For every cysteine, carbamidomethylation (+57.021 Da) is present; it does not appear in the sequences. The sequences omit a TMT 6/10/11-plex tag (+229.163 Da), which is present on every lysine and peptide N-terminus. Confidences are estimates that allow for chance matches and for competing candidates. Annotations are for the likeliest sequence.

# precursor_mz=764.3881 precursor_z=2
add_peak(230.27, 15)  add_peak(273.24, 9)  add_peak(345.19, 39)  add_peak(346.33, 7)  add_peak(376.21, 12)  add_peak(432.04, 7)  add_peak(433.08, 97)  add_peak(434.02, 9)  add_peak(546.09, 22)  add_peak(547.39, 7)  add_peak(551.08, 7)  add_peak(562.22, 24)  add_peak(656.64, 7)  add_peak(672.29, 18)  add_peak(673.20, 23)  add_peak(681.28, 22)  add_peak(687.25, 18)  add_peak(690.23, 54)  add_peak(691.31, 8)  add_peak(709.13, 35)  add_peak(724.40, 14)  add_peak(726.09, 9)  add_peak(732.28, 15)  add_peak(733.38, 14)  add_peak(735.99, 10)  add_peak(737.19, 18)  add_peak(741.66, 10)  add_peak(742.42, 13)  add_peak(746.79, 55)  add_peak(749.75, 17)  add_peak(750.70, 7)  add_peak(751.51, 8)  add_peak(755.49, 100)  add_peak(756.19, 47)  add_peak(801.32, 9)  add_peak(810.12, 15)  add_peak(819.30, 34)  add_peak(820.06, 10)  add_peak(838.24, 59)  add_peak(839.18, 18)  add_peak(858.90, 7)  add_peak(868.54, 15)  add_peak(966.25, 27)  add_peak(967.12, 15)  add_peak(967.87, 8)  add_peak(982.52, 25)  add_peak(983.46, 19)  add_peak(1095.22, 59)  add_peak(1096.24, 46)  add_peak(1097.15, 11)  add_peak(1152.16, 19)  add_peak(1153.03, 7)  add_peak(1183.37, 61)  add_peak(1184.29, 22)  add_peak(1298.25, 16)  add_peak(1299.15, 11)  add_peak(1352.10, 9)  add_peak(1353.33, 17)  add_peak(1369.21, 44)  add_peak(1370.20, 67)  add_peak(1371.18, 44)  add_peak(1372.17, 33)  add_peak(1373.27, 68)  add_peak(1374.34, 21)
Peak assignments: 376.21 is y1 | 432.04 is b2 | 433.08 is y2 | 434.02 is y2 iso1 | 546.09 is b3 | 562.22 is y3 | 672.29 is y4-H2O | 673.20 is y4-NH3 | 690.23 is y4 | 691.31 is y4 iso1 | 709.13 is b4 | 755.49 is prec-H2O++ | 756.19 is prec-NH3++ | 801.32 is y5-H2O | 819.30 is y5 | 838.24 is b5 | 839.18 is b5 iso1 | 966.25 is b6 | 967.12 is b6 iso1 | 1095.22 is b7 | 1183.37 is y8 | 1184.29 is y8 iso1
Best hit: DSNYEQEGK (high, 99%)
Calculated monoisotopic mass: 1526.7618 Da
Mass error: -0.1 ppm
Share of listed intensity explained: 48%
Bonds covered: 8 of 8
Order not fixed by the main ion series: none

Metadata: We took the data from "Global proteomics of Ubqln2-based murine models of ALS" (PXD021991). The study covers Homo sapiens and Mus musculus. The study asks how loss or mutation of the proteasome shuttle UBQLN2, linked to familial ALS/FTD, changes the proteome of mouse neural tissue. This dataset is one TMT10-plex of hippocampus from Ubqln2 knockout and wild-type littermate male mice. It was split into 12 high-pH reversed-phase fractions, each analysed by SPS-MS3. The digestion used trypsin. Fragmentation | CID. The fragment scans are low resolution (about ±0.5 m/z).